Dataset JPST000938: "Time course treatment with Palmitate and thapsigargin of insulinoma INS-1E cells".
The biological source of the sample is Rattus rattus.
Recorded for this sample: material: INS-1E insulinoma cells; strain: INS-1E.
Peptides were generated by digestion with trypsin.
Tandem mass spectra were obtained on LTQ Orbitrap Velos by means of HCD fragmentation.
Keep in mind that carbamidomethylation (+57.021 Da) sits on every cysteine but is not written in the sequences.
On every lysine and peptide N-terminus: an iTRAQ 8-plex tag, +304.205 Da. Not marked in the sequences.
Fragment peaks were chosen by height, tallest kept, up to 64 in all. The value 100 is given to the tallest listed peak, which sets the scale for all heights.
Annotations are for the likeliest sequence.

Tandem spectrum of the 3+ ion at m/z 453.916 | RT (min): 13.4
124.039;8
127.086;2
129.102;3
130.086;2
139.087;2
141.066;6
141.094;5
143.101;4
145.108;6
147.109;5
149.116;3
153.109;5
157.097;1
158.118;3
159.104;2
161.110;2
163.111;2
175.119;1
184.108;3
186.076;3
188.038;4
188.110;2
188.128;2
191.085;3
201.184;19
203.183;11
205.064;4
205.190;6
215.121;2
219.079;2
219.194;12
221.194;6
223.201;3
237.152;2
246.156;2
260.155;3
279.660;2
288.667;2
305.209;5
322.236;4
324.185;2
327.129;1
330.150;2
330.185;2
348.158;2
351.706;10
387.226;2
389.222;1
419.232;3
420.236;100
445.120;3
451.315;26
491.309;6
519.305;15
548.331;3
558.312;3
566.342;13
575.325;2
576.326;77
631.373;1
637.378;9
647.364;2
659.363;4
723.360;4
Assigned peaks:
451.315 → y1 +K
566.342 → y2 +D
637.378 → y3 +A
420.236 → b1 +D
519.305 → b2 +V
576.326 → b3 +G
723.360 → b4 +M[Oxidation]
558.312 → b3-H2O
659.363 → b4-CH4SO
491.309 → a2
548.331 → a3
129.102 → internal VG-CO
157.097 → internal VG
191.085 → internal M[Oxidation]A-CO
205.064 → internal GM[Oxidation]
219.079 → internal M[Oxidation]A
305.209 → tag ion
Peptide matches:
- DVGM[Oxidation]ADK - 99%
Modified residues: oxidation on M4
Bond coverage: 6 of 6
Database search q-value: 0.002
Source protein: Dynactin subunit 4 (Dctn4, Q9QUR2)
Protein positions: 120-126
Neutral mass: 1358.726 Da
Residues whose order the peaks leave open: none